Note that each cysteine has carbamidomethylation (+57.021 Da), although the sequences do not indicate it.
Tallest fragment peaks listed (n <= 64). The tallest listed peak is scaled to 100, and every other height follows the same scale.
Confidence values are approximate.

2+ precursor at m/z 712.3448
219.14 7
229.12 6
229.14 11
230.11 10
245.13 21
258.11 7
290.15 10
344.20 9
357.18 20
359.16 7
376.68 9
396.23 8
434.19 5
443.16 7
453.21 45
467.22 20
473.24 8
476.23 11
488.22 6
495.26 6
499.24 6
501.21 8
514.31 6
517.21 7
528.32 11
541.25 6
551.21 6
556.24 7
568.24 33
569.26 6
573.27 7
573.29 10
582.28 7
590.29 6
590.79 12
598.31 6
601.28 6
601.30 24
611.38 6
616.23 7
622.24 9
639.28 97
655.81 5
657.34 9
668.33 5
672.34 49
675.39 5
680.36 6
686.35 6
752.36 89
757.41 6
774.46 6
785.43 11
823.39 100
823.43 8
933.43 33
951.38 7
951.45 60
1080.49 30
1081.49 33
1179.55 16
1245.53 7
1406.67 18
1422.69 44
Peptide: LMVEQALADYDR (near certain, 99%)
Mods: none
Elemental formula: C61H98N16O21S
Backbone bonds with an ion: 10 of 11
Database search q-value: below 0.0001
Measured neutral mass: 1422.675 Da
Residues the ladder does not order: D11-R12
Peak identities: int VE = 229.12; b2 = 245.13; y2 = 290.15; b3 = 344.20; int VEQ = 357.18; y6++ = 376.68; y3 = 453.21; y8-H2O++ = 467.22; b4 = 473.24; y8++ = 476.23; y4-NH3 = 551.21; y4 = 568.24; y10++ = 590.29; b5 = 601.30; y5-NH3 = 622.24; y5 = 639.28; y11++ = 655.81; b6 = 672.34; y6 = 752.36; b7 = 785.43; y7 = 823.39; y8-H2O = 933.43; y8 = 951.45; y9 = 1080.49; y9 isotope = 1081.49; y10 = 1179.55

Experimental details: The specimen is from Caulobacter vibrioides NA1000. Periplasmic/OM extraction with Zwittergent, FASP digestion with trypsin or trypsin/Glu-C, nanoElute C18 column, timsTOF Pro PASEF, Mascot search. For digestion, trypsin was used. The measurements were made on timsTOF Pro.